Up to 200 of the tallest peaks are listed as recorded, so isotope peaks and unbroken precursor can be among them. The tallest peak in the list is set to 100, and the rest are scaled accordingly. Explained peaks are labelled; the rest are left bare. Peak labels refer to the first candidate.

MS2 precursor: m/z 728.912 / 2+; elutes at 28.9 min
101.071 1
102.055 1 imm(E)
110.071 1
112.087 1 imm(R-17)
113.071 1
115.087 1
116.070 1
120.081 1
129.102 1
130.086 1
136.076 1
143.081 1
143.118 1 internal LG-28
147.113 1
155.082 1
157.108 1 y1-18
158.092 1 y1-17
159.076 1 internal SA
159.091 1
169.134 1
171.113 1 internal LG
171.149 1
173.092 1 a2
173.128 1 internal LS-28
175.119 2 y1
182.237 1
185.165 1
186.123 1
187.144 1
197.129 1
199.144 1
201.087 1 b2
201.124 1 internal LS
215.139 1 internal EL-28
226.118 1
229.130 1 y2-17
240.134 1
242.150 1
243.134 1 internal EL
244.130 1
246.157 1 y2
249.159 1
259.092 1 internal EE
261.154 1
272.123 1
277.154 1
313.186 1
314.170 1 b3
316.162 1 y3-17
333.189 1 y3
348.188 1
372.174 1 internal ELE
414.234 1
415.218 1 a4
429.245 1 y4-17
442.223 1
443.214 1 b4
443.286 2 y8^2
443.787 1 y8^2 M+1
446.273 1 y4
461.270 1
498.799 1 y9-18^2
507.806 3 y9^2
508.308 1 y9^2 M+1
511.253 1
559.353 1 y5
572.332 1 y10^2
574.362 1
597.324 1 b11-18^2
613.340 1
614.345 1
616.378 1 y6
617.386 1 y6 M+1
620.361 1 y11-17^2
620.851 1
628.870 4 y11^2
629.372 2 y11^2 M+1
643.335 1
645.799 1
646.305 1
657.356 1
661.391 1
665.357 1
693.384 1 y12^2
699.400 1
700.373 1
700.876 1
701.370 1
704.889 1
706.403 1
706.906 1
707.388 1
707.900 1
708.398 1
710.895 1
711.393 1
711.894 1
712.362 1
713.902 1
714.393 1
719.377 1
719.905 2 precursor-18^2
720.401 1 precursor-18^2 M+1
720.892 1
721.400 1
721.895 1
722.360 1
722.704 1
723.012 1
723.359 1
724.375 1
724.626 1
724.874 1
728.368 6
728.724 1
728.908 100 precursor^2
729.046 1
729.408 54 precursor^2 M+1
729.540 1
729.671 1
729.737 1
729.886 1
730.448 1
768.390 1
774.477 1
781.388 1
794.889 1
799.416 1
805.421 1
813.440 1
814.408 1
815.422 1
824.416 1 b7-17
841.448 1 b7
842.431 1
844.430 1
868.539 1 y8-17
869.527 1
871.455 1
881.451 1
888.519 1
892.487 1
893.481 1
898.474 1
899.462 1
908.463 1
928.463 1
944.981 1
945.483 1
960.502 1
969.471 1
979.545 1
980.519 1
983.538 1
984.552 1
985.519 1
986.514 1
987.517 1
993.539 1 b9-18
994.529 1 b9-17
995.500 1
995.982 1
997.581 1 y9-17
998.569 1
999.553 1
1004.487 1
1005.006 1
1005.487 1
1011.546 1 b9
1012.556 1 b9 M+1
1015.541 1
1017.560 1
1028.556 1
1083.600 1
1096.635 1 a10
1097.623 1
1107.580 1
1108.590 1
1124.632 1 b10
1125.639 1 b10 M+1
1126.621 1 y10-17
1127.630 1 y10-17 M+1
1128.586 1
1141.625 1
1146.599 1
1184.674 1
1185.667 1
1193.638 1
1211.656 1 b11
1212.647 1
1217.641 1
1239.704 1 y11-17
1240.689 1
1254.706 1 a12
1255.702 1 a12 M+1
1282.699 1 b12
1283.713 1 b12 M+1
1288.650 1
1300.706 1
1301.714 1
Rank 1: AELEERLGLLSAR (confident)
Modified residues: none
Elemental formula: C62H109N19O21
Theoretical neutral mass: 1455.8045 Da
Backbone bonds with an ion: 11 of 12
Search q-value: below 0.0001
Protein match: Tetratricopeptide repeat protein (Amuc_1443, B2UKZ2)
Neutral mass: 1455.809 Da
Order not fixed by the main ion series: R6-L7

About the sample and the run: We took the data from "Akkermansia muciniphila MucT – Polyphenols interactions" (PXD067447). Sample origin: Akkermansia muciniphila ATCC BAA-835. Recorded for this sample: strain: MucT (ATCC BAA-835); material: cells; medium: basal medium; treatment: vehicle control; time: 12 h. The digestion used trypsin. MS instrument: Orbitrap Exploris 480 | fragmentation: HCD.